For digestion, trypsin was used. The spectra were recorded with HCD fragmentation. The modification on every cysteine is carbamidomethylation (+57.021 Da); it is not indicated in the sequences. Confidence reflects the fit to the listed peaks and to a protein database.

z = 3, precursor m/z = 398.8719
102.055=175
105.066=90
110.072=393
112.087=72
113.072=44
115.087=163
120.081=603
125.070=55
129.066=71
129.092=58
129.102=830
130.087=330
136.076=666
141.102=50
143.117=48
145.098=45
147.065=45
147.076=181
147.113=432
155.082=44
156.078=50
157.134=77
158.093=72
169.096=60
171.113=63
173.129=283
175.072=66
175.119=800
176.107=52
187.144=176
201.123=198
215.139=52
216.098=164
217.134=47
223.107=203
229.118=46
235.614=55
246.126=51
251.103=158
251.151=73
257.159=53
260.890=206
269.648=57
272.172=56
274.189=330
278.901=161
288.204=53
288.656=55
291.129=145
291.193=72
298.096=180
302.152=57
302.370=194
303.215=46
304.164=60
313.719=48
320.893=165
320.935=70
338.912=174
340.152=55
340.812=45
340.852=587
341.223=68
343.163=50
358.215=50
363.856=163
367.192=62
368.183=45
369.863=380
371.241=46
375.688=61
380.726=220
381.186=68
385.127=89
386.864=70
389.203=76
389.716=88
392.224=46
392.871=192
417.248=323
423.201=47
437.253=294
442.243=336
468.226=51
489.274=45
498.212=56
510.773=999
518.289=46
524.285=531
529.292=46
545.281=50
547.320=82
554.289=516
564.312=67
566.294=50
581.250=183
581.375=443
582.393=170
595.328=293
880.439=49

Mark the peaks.
ion	m/z
y1 +R	175.119
y2 +E	304.164
y3 +L	417.248
y4 +F	564.312
y6^2 +RY	442.243
y7^2 +H	510.773
y7^3	340.852
y8^2 +S	554.289
y8^3	369.863
b2 +SS	175.072
b4 +HR	468.226
y1-17	158.093
y8-18^2	545.281
a2	147.076
p-18^3	392.871
imm. E	102.055
imm. H	110.072
imm. R-17	112.087
imm. F	120.081
imm. Y	136.076

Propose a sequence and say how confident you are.
SSHRYFLER
Probability: 99%